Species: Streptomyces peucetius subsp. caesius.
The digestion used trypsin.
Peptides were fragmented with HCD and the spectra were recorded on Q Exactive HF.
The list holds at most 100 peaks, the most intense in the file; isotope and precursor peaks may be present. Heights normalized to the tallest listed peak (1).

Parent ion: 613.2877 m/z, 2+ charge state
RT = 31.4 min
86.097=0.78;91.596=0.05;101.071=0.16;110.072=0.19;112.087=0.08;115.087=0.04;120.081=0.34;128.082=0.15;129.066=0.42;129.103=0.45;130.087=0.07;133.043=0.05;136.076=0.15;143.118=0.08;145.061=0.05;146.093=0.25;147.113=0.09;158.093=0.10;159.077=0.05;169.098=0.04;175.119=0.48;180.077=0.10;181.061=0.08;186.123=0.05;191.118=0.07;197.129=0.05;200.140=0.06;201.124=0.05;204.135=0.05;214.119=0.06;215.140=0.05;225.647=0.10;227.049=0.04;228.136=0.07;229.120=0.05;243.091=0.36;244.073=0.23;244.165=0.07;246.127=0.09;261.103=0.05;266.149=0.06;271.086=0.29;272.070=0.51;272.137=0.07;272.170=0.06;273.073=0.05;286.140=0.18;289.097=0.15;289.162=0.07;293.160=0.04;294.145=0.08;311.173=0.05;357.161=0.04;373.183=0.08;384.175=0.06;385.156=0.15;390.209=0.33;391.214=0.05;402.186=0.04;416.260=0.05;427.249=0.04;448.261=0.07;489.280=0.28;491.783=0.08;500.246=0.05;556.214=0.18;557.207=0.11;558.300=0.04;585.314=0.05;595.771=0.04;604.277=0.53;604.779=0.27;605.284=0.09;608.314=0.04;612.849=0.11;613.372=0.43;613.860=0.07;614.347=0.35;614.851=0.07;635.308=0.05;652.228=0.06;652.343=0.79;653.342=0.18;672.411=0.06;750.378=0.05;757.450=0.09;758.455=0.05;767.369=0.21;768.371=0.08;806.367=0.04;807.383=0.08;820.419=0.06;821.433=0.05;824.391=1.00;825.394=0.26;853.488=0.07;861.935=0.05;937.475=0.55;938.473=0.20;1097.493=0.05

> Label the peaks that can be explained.
y1+ +R: 175.119
y2+ +N: 289.162
y3+ +T: 390.209
y4+ +V: 489.280
y5+ +Y: 652.343
y6+ +D: 767.369
y7+ +G: 824.391
y8+ +L: 937.475
b2+ +QC[+57.0215]: 289.097
b3+ +L: 402.186
y1-NH3+: 158.093
y2-NH3+: 272.137
y3-NH3+: 373.183
b2-H2O+: 271.086
b2-NH3+: 272.070
b3-NH3+: 385.156
b5-H2O+: 556.214
b5-NH3+: 557.207
a1+: 101.071
a2+: 261.103
precursor-H2O++: 604.277
internal VT: 201.124
internal LGD: 286.140
imm. L/I: 86.097
imm. R-NH3: 112.087
imm. C(cam): 133.043
imm. Y: 136.076
b2-NH3+ isotope: 273.073
y3+ isotope: 391.214
precursor-H2O++ isotope: 604.779
precursor-H2O++ 2nd isotope: 605.284
y5+ isotope: 653.342
y6+ isotope: 768.371
y7+ isotope: 825.394
y8+ isotope: 938.473

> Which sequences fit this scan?
QC[+57.0215]LGDYVTNR
Match confidence: very strong
Alternatives: n/a

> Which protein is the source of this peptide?
Pseudouridine synthase (OGH68_07635, A0ABY6I3M3), residues 213 to 222.